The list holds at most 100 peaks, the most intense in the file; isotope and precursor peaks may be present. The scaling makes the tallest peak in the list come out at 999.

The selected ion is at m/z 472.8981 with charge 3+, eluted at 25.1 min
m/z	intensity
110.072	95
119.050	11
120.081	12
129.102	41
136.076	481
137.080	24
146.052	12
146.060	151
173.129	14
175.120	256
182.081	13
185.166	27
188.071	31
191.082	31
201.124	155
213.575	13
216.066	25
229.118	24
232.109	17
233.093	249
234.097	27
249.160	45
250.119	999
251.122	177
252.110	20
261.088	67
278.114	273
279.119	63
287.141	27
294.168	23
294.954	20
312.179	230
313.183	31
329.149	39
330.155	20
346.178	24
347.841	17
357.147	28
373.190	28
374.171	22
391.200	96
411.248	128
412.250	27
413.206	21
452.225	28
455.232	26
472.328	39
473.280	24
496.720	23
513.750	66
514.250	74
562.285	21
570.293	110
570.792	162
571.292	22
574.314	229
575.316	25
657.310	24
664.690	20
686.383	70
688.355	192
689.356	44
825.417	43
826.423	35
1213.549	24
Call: NYLSNHNYVHR, confident
Modifications: none; Calculated mass: 1415.6694 Da; Intensity explained: 75%; Cleavages seen: 8 of 10; Protein match: Ephrin type-A receptor 1 (EPHA1, P21709); Protein positions: 738-748; Neutral mass: 1415.672 Da; Order not shown by the fragments: N1-Y2, S4-N5
What each peak is: immonium H at 110.07, immonium Y at 136.08, immonium Y isotope at 137.08, internal LS-CO at 173.13, y1 at 175.12, internal LS at 201.12, a2 at 250.12, a2 isotope at 251.12, internal NH at 252.11, b2-NH3 at 261.09, b2 at 278.11, b2 isotope at 279.12, y2-H2O at 294.17, y2 at 312.18, y2 isotope at 313.18, b3-H2O at 373.19, b3-NH3 at 374.17, b3 at 391.20, y3 at 411.25, y3 isotope at 412.25, y6++ at 413.21, internal LSNH at 452.23, y8++ at 513.75, y8++ isotope at 514.25, y9++ at 570.29, y4 at 574.31, y4 isotope at 575.32, y5 at 688.36, y5 isotope at 689.36, y6 at 825.42, y6 isotope at 826.42

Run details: Organism of origin: Homo sapiens. Fragmentation | HCD.